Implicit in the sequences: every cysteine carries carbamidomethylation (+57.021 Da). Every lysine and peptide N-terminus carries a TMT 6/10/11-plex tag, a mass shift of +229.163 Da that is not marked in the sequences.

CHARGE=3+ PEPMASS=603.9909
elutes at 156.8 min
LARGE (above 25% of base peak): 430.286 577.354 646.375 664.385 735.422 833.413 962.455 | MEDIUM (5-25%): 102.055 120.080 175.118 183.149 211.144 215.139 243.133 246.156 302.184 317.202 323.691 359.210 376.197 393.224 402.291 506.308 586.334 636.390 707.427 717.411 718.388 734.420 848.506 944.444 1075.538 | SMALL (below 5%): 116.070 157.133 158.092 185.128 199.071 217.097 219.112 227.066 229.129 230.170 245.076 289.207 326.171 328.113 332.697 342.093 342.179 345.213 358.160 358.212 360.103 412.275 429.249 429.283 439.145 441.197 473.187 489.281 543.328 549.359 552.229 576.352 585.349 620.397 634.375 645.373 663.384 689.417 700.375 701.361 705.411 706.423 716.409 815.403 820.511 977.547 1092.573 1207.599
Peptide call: SIFSALEDDPLFAR, probability 99%
Mods: only the fixed ones
Theoretical neutral mass: 1808.9512 Da
Precursor error: -0.2 ppm
Explained intensity: 91%
Backbone bonds with an ion: 13 of 13
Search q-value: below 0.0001
From protein: Acyl-coenzyme A oxidase (ACOX3, A0ABI7Z2U2)
Stretches of unproven order: none
Explained peaks: 175.118 [y1], 246.156 [y2], 393.224 [y3], 506.308 [y4], 302.184 [y5++], 718.388 [y6], 833.413 [y7], 962.455 [y8], 1075.538 [y9], 317.202 [b1], 430.286 [b2], 577.354 [b3], 664.385 [b4], 735.422 [b5], 848.506 [b6], 977.547 [b7], 1092.573 [b8], 1207.599 [b9], 158.092 [y1-NH3], 229.129 [y2-NH3], 376.197 [y3-NH3], 489.281 [y4-NH3], 586.334 [y5-NH3], 700.375 [y6-H2O], 701.361 [y6-NH3], 815.403 [y7-H2O], 944.444 [y8-H2O], 412.275 [b2-H2O], 646.375 [b4-H2O], 717.411 [b5-H2O], 289.207 [a1], 402.291 [a2], 549.359 [a3], 636.390 [a4], 707.427 [a5], 820.511 [a6], 157.133 [int. AL-CO], 183.149 [int. PL-CO], 185.128 [int. AL], 211.144 [int. PL], 215.139 [int. LE-CO], 219.112 [int. FA], 227.066 [int. ED-H2O], 243.133 [int. LE], 245.076 [int. ED], 326.171 [int. DPL], 328.113 [int. DDP], 342.093 [int. EDD-H2O], 358.160 [int. LED], 358.212 [int. PLF], 360.103 [int. EDD], 429.249 [int. PLFA], 441.197 [int. DDPL], 473.187 [int. LEDD], 102.055 [immonium E], 120.080 [immonium F], 230.170 [cleaved tag]

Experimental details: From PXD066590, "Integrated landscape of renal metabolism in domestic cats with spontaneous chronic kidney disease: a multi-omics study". The sample was taken from Felis catus. The sample: material: kidney cortex. Digestion enzyme: trypsin. The measurements were made on Orbitrap Fusion Lumos.